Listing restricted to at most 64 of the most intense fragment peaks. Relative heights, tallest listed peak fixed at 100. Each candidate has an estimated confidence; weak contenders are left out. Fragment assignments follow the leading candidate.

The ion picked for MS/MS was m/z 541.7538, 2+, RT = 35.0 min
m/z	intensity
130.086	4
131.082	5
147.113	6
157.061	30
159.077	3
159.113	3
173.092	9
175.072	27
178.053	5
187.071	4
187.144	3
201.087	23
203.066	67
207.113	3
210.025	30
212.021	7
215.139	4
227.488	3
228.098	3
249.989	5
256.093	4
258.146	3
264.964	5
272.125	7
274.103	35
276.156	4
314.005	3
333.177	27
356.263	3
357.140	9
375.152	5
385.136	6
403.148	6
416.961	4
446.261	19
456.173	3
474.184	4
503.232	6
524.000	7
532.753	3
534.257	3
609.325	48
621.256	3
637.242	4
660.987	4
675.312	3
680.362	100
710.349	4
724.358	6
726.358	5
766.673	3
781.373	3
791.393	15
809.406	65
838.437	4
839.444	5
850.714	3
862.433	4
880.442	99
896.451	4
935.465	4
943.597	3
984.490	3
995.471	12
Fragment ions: y1-NH3 = 130.09, y1 = 147.11, int DA-CO = 159.08, int AE-CO = 173.09, a2 = 175.07, int DA = 187.07, int AE = 201.09, b2 = 203.07, b3-H2O = 256.09, y2-H2O = 258.15, int AEA = 272.13, b3 = 274.10, y2 = 276.16, y3 = 333.18, a4 = 375.15, b4-H2O = 385.14, b4 = 403.15, y4 = 446.26, b5-H2O = 456.17, b5 = 474.18, precursor-H2O++ = 532.75, y5 = 609.33, b6 = 637.24, y6 = 680.36, y7-H2O = 791.39, y7 = 809.41, y8-H2O = 862.43, y8 = 880.44, y9 = 995.47
Proposed peptide: SDAEAYLGEK - very strong
Modified residues: none
Elemental formula: C46H71N11O19
Monoisotopic mass: 1081.4928 Da
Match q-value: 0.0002
Observed mass: 1081.493 Da
Residues whose order the peaks leave open: none

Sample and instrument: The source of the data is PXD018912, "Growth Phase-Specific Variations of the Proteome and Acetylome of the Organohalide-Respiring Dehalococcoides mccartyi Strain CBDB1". Sample from Dehalococcoides mccartyi CBDB1. Urea lysis with freeze/thaw and sonication, DTT/IAA, trypsin digestion, C18 desalting; acetyl-lysine peptides enriched with PTMScan antibody beads; nanoLC C18 100 min gradient, Orbitrap Fusion or Q Exactive HF, HCD data-dependent acquisition. Conditions of this sample: strain: CBDB1; material: cells; medium: carbonate-buffered synthetic medium with acetate, hydrogen and 1,2,3-trichlorobenzene. The digestion used trypsin.